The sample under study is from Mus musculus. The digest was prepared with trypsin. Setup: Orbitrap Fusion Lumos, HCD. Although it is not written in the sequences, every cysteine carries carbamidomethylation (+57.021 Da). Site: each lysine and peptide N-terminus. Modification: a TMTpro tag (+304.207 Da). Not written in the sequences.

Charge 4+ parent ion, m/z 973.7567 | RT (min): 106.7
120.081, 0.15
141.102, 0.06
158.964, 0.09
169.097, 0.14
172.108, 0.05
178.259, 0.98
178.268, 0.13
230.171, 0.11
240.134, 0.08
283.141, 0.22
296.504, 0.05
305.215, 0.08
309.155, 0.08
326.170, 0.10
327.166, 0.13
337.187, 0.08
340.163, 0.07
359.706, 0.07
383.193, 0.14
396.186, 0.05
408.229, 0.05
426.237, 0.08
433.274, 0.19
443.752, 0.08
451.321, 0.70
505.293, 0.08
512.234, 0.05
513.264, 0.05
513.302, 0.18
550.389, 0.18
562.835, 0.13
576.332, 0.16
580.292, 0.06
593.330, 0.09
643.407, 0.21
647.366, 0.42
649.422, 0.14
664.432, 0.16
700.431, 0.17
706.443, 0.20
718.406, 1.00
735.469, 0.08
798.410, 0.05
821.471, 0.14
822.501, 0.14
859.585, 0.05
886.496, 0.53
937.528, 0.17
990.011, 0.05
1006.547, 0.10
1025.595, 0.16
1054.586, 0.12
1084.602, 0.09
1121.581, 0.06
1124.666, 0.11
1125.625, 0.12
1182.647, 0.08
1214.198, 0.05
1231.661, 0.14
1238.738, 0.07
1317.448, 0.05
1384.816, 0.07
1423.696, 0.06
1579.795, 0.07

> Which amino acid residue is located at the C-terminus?
K = lysine.

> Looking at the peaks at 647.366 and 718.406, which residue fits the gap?
Gap: 71.040 | Match: alanine (A) | Residue mass: 71.037

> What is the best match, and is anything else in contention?
1) EAAAAPAPAAGPGQMSFTFASPTQVFFDSANVK	99%

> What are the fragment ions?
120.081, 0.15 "immonium F"
141.102, 0.06 "AP-CO internal"
158.964, 0.09 "unassigned"
169.097, 0.14 "AP internal"
172.108, 0.05 "unassigned"
178.259, 0.98 "unassigned"
178.268, 0.13 "unassigned"
230.171, 0.11 "unassigned"
240.134, 0.08 "AAP internal"
283.141, 0.22 "PGQ internal"
296.504, 0.05 "unassigned"
305.215, 0.08 "whole tag"
309.155, 0.08 "PTQ-H2O internal"
326.170, 0.10 "unassigned"
327.166, 0.13 "PTQ internal"
337.187, 0.08 "APAP internal"
340.163, 0.07 "GPGQ internal"
359.706, 0.07 "unassigned"
383.193, 0.14 "unassigned"
396.186, 0.05 "unassigned"
408.229, 0.05 "unassigned"
426.237, 0.08 "PTQV internal"
433.274, 0.19 "unassigned"
443.752, 0.08 "unassigned"
451.321, 0.70 "y(1)"
505.293, 0.08 "b(2)"
512.234, 0.05 "unassigned"
513.264, 0.05 "unassigned"
513.302, 0.18 "unassigned"
550.389, 0.18 "y(2)"
562.835, 0.13 "unassigned"
576.332, 0.16 "b(3)"
580.292, 0.06 "unassigned"
593.330, 0.09 "unassigned"
643.407, 0.21 "unassigned"
647.366, 0.42 "b(4)"
649.422, 0.14 "unassigned"
664.432, 0.16 "y(3)"
700.431, 0.17 "unassigned"
706.443, 0.20 "unassigned"
718.406, 1.00 "b(5)"
735.469, 0.08 "y(4)"
798.410, 0.05 "unassigned"
821.471, 0.14 "unassigned"
822.501, 0.14 "y(5)"
859.585, 0.05 "unassigned"
886.496, 0.53 "b(7)"
937.528, 0.17 "y(6)"
990.011, 0.05 "unassigned"
1006.547, 0.10 "unassigned"
1025.595, 0.16 "unassigned"
1054.586, 0.12 "b(9)"
1084.602, 0.09 "y(7)"
1121.581, 0.06 "unassigned"
1124.666, 0.11 "unassigned"
1125.625, 0.12 "b(10)"
1182.647, 0.08 "b(11)"
1214.198, 0.05 "unassigned"
1231.661, 0.14 "y(8)"
1238.738, 0.07 "unassigned"
1317.448, 0.05 "unassigned"
1384.816, 0.07 "unassigned"
1423.696, 0.06 "unassigned"
1579.795, 0.07 "unassigned"

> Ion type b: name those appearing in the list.
b2, b3, b4, b5, b7, b9, b10 and b11.

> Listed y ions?
y1, y2, y3, y4, y5, y6, y7 and y8.

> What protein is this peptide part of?
ATP synthase F(1) complex subunit delta, mitochondrial (Atp5f1d, Q9D3D9), residues 24 to 56.

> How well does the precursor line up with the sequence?
With a calculated m/z of 973.7522, the error comes to +4.6 ppm.